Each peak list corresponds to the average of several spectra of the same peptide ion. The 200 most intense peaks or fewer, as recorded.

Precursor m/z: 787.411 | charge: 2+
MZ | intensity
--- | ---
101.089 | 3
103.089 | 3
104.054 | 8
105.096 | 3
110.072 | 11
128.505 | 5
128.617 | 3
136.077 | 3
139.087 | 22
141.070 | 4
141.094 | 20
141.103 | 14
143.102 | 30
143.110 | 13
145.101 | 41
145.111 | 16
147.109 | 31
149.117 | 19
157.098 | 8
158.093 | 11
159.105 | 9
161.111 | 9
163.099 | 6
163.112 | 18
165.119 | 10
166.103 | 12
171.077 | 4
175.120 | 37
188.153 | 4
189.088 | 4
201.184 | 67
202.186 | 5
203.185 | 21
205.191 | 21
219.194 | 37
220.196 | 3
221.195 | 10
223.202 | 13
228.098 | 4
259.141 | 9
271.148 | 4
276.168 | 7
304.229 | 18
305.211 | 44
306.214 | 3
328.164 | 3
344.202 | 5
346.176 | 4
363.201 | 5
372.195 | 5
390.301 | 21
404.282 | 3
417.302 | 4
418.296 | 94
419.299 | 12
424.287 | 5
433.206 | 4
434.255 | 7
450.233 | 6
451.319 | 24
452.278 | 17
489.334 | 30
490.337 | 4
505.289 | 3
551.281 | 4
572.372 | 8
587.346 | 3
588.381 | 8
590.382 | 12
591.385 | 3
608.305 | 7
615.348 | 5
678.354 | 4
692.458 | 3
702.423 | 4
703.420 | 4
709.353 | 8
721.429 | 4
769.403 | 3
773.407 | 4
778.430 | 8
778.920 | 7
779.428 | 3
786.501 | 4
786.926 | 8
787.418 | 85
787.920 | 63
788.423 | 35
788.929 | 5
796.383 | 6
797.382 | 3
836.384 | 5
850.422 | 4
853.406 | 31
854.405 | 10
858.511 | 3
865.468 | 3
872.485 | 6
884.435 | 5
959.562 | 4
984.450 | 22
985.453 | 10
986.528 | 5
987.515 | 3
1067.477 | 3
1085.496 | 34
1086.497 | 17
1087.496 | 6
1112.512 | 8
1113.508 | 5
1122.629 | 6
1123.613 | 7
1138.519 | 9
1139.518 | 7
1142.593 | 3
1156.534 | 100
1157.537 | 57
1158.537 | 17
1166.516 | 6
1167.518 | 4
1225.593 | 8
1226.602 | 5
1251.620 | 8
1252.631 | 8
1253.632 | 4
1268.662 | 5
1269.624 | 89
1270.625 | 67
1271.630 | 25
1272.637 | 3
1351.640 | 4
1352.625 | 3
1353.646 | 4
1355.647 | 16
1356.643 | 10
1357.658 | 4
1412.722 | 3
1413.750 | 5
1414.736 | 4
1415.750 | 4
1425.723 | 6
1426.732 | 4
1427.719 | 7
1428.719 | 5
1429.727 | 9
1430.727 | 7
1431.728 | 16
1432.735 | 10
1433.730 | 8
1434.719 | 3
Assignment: (+304.21)-IATMGSTGTSSTR (confidence 0.99)
Modified residues: an iTRAQ 8-plex tag on the N-terminus
Molecular formula: C56[13C]7H112N19[15N]O24S
Calculated mass: 1572.8084 Da
Bond coverage: 12 of 12
Taxon: Escherichia coli
Annotation:
imm M	104.054
y(1)-17	158.093
y(1)	175.120
y(2)-17	259.141
y(2)	276.168
intact tag	305.211
intact tag+i	306.214
y(3)-17	346.176
y(3)	363.201
a(1)	390.301
b(1)	418.296
b(1)+i	419.299
y(4)-17	433.206
y(4)	450.233
b(2)	489.334
b(2)+i	490.337
y(5)	551.281
b(3)-18	572.372
b(3)	590.382
b(3)+i	591.385
y(6)	608.305
b(4)-18	703.420
y(7)	709.353
b(4)	721.429
parent(2+)	787.418
parent(2+)+i	787.920
parent(2+)+2i	788.423
parent(2+)+3i	788.929
y(8)	796.383
y(8)+i	797.382
y(9)-17	836.384
y(9)	853.406
y(9)+i	854.405
y(10)	984.450
y(10)+i	985.453
y(11)-18	1067.477
y(11)	1085.496
y(11)+i	1086.497
y(11)+2i	1087.496
y(12)-18	1138.519
y(12)-18+i	1139.518
y(12)	1156.534
y(12)+i	1157.537
y(12)+2i	1158.537

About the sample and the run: Sample organism: Escherichia coli. These are HCD spectra.